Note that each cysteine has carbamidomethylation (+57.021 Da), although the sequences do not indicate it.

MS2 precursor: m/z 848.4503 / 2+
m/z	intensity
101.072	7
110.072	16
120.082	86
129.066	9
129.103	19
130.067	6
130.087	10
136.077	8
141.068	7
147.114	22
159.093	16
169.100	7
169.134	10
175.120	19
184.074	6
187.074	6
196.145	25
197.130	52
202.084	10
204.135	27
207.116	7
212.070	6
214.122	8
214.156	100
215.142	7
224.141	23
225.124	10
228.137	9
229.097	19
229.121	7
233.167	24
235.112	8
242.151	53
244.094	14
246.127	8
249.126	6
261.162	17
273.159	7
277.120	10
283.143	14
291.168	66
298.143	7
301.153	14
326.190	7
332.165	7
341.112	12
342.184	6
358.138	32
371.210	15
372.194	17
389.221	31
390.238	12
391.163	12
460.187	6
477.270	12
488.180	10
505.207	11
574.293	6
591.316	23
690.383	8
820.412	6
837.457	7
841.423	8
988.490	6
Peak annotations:
  147.114 y_1
  204.135 y_2
  291.168 y_3
  390.238 y_4
  477.270 y_5
  591.316 y_6
  690.383 y_7
  837.457 y_8
  242.151 b_2
  389.221 b_3
  129.103 y_1-H2O
  130.087 y_1-NH3
  273.159 y_3-H2O
  224.141 b_2-H2O
  225.124 b_2-NH3
  371.210 b_3-H2O
  372.194 b_3-NH3
  841.423 b_7-H2O
  988.490 b_8-H2O
  101.072 a_1
  214.156 a_2
  184.074 internal NS-H2O
  202.084 internal NS
  214.122 internal VN
  228.137 internal IN
  229.097 internal NN
  233.167 internal LF-CO
  244.094 internal NE
  249.126 internal EF-CO
  261.162 internal LF
  277.120 internal EF
  283.143 internal VNS-H2O
  301.153 internal VNS
  358.138 internal NNE
  391.163 internal NEF
  505.207 internal NNEF
  120.082 F immonium
Shortlist: {"QLFINNEFVNSVSGK": "99%"}
PTMs: none | Chemical formula: C76H118N20O24 | Monoisotopic mass: 1694.8628 Da | Mass error: +13.7 ppm | Intensity explained: 73% | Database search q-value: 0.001 | Precursor neutral mass: 1694.886 Da | Order not fixed by the main ion series: Q1-L2, I4-E7

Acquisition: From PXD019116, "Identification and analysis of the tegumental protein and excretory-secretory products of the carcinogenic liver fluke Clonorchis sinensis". The study covers Rattus norvegicus and Clonorchis sinensis. The sample: time: adult stage. Digested with trypsin. Which instrument? LTQ Orbitrap Elite.